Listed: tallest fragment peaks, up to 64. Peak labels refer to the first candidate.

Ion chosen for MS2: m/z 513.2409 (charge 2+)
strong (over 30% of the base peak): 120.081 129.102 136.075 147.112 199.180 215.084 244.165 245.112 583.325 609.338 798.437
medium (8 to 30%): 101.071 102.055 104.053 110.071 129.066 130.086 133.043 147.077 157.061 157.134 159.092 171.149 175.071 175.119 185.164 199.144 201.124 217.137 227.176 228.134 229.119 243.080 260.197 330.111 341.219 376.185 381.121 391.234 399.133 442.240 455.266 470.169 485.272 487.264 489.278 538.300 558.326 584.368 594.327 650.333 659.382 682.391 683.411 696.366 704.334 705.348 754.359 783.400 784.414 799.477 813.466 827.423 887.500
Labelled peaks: {"y1": 147.112, "y2": 244.165, "y3": 391.234, "y4": 538.300, "y5": 609.338, "y6": 696.366, "y7": 783.400, "b2": 243.080, "b3": 330.111, "y1-H2O": 129.102, "y1-NH3": 130.086, "b4-H2O": 399.133, "b5-H2O": 470.169, "a2": 215.084, "imm(F)": 120.081}
Proposed peptide: C(pyrocam)VSSAFFPK
Reliability: medium

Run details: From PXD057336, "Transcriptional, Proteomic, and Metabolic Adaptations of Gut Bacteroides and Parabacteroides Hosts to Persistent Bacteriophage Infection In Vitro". Pellets and lyophilized supernatants were lysed in SDS/TEAB, reduced with DTT, alkylated with IAA and trypsin-digested on S-Trap columns. 1D nanoLC-MS/MS ran on a 75 cm C18 column with a 140 min gradient on an Orbitrap Exploris 480, top-15 DDA. Digestion: trypsin. Spectra were recorded on Orbitrap Exploris 480 using HCD fragmentation.